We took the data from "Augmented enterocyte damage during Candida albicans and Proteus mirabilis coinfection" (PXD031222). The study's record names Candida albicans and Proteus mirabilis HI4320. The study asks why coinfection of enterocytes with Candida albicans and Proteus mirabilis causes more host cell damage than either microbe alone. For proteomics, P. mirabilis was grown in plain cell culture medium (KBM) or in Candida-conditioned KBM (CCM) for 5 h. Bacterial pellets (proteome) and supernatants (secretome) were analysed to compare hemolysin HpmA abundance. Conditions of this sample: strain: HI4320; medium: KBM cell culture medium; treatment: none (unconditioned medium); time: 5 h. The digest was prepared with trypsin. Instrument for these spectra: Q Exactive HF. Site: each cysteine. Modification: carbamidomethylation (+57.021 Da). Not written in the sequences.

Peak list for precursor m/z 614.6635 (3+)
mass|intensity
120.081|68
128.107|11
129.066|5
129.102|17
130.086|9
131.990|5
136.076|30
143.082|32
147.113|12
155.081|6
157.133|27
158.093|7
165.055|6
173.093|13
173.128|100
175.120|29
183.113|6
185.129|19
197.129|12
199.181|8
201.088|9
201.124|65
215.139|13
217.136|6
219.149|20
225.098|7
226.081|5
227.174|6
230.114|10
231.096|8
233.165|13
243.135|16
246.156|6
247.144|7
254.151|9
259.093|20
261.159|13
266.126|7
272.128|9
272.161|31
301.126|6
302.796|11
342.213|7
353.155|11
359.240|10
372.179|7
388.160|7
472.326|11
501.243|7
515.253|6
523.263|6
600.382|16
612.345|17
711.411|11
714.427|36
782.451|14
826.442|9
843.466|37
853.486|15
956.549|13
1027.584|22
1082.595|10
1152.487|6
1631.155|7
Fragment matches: 120.08 (imm(F)), 143.08 (b_2), 612.35 (y_5), 129.10 (y_1-H2O), 853.49 (y_8), 782.45 (y_7), 147.11 (y_1), 711.41 (y_6), 1082.60 (y_10), 130.09 (y_1-NH3), 272.13 (b_3)
Possible sequences:
  AAEELFVTQAAVSHQIK: 99%
Formula: C82H132N22O26 | Calculated monoisotopic mass: 1840.9683 Da | Mass error: +0.2 ppm | Matched intensity: 21% | Cleavages seen: 8 of 16 | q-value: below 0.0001 | Order taken from the database: E4-V7, T8-Q9, S13-I16
Probable second peptide in the scan: SIALENGAILAR, 2+, precursor 614.36. Ions: 175.12 (y_1), 201.12 (b_2), 246.16 (y_2), 272.16 (b_3), 359.24 (y_3), 472.33 (y_4), 600.38 (y_6), 714.43 (y_7), 843.47 (y_8), 956.55 (y_9), 1027.58 (y_10)